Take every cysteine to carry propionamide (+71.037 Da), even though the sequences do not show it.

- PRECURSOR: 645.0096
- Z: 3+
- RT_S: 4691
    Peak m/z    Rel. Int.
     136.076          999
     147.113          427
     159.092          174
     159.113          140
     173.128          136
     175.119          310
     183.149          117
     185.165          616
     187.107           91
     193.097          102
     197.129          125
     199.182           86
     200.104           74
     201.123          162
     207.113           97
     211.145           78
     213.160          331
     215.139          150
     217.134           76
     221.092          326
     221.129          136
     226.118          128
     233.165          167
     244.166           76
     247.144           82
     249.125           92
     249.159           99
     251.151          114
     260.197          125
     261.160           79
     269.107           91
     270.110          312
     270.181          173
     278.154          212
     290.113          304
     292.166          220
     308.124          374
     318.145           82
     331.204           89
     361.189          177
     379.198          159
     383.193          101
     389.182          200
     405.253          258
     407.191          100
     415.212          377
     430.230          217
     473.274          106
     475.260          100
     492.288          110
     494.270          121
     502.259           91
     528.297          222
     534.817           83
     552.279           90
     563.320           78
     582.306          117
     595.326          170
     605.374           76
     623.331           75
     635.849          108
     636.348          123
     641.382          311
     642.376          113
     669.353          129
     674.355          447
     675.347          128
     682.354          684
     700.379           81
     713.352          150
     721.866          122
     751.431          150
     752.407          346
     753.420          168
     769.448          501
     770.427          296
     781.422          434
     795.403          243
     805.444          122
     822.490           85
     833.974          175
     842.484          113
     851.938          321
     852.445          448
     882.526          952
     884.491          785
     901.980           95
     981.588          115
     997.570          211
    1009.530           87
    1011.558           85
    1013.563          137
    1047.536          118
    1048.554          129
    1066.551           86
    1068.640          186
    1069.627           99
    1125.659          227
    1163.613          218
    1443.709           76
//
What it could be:
#1 ELAQQVTPGDIVSTYGVR (prob. 99%)
Mods: none
Precursor mass error: +6.1 ppm
Backbone bonds with an ion: 10 of 17
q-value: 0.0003
Protein match: Bromodomain-containing protein 7 (BRD7, Q9NPI1)
Protein positions: 595-612
Species: Homo sapiens
Neutral mass: 1932.007 Da
Ion assignments: 175.119 is y1+ | 331.204 is y3+ | 494.270 is y4+ | 595.326 is y5+ | 682.354 is y6+ | 781.422 is y7+ | 1009.530 is y9+ | 1066.551 is y10+ | 1163.613 is y11+ | 582.306 is y11++ | 669.353 is b6+ | 1048.554 is y10-H2O+ | 552.279 is b5-H2O+ | 752.407 is b7-H2O+ | 215.139 is a2+ | 270.110 is internal PGD | 383.193 is internal PGDI | 136.076 is imm Y

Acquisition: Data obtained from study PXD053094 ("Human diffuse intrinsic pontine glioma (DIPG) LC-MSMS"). The material is from Homo sapiens. Conditions of this sample: material: anti-Flag immunoprecipitate from whole-cell lysate; extract: Flag affinity pull-down, SDS-PAGE gel bands. For digestion, trypsin was used. Instrument and fragmentation method: Q Exactive HF, HCD.